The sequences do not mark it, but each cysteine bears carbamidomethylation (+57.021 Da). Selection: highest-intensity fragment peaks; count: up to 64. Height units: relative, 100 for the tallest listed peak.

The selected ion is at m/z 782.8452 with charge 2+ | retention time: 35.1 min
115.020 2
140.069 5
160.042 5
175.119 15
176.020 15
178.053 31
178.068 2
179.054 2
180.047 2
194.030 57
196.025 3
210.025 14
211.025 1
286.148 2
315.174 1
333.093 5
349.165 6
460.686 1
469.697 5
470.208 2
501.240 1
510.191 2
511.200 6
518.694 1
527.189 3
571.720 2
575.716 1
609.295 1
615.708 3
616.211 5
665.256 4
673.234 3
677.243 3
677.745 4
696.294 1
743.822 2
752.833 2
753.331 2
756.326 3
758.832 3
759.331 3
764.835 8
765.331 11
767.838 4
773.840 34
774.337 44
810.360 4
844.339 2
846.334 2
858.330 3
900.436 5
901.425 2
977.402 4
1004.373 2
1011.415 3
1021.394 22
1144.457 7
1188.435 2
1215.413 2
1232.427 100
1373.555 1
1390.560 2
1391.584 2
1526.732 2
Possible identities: unknown
Neutral mass: 1563.676 Da

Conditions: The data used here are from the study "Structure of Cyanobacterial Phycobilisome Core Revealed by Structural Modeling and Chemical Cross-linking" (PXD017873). Origin (species): Synechocystis sp. PCC 6803 substr. GT-S. Sample details: treatment: BS3 chemical cross-linking. Protease for the digest: trypsin. Tandem mass spectra were obtained on Q Exactive HF.